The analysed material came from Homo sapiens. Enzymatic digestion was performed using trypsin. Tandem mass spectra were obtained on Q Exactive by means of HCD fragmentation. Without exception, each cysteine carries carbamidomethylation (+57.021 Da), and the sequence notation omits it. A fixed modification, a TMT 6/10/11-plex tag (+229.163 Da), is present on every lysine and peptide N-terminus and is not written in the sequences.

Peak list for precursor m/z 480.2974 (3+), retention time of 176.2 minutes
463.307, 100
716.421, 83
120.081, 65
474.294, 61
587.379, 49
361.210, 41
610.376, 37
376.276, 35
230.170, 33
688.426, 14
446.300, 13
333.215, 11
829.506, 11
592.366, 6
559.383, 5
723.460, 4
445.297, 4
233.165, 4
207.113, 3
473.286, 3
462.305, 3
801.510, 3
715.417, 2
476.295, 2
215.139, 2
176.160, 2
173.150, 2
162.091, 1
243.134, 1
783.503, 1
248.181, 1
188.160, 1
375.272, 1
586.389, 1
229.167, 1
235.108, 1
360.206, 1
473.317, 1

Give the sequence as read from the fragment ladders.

The precursor sits at m/z 480.2974 with charge 3+, so the neutral mass is 1437.870 Da.

Series: y; read from: C-terminus; start: water plus a proton (19.018):
y1 376.276: +357.258 = K(+229.16)
y2 463.307: +87.031 = S
y3 610.376: +147.069 = F
y4 723.460: +113.084 = L/I
Final y -> MH+: 715.42 = unidentified residues

b ladder, starting at 1.007 for a proton, read from the N-terminus:
b1 361.210: +360.203 = M with the terminal +229.16
b2 474.294: +113.084 = L/I
b3 587.379: +113.085 = L/I
b4 716.421: +129.042 = E
b5 829.506: +113.085 = L/I
How far from the last b ion to MH+ minus water? 591.36 = unidentified residues

For the matched peptide, MILELFSK, the calculated mass is 1437.867 Da. Note that the steps do not separate L from I.

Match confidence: near certain, 99%
Annotated peaks: y1 376.276; y2 463.307; y3 610.376; y4 723.460; b1 361.210; b2 474.294; b3 587.379; b4 716.421; b5 829.506; y2-H2O 445.297; y3-H2O 592.366; a1 333.215; a2 446.300; a3 559.383; a4 688.426; a5 801.510; internal FS-CO 207.113; internal LE-CO 215.139; internal FS 235.108; internal LE 243.134; imm(F) 120.081; tag ion 230.170